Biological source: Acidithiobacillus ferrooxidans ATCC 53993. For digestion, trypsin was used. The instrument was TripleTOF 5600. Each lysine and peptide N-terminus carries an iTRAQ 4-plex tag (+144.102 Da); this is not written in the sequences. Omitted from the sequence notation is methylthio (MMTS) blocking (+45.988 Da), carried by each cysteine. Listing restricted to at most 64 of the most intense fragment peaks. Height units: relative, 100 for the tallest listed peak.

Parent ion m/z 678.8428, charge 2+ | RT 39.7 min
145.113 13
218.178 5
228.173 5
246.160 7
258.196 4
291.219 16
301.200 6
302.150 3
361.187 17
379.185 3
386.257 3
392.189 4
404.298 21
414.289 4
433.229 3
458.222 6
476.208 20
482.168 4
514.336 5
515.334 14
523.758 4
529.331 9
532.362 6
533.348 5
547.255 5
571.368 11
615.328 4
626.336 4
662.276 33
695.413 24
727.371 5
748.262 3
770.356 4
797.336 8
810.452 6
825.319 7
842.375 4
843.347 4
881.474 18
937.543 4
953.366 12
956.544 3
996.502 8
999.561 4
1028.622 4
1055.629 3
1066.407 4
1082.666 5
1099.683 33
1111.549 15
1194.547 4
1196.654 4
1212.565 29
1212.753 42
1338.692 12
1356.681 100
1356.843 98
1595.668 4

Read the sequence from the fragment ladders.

The 2+ precursor at m/z 678.8428 corresponds to a neutral mass of 1355.671 Da.

Reading from the C-terminal end, the y series starts at water plus a proton (19.018):
y1 291.219: +272.201 = K(+144.10)
y2 404.298: +113.079 = L/I
y3 532.362: +128.064 = Q
y4 695.413: +163.051 = Y
y5 810.452: +115.039 = D
y6 881.474: +71.022 = A
y7 996.502: +115.028 = D
Mass difference, last y ion to MH+: 360.18 = a gap that fits D + T, or E + S, after taking off the terminal +144.10 (order open)

With a proton (1.007) as the starting point, the b ladder from the N-terminus reads:
b1 246.160: +245.153 = T with the terminal +144.10
b2 361.187: +115.027 = D
b3 476.208: +115.021 = D
b4 547.255: +71.047 = A
b5 662.276: +115.021 = D

With a calculated mass of 1355.681 Da, TDDADYQIK is the matched peptide. Telling L from I takes more than these masses.

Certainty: 99%
Annotated peaks:
  662.276 b5+
  695.413 y4+
  404.298 y2+
  476.208 b3+
  881.474 y6+
  361.187 b2+
  291.219 y1+
  1111.549 y8+
  515.334 y3-NH3+
  996.502 y7+
  246.160 b1+
  810.452 y5+
  532.362 y3+
  547.255 b4+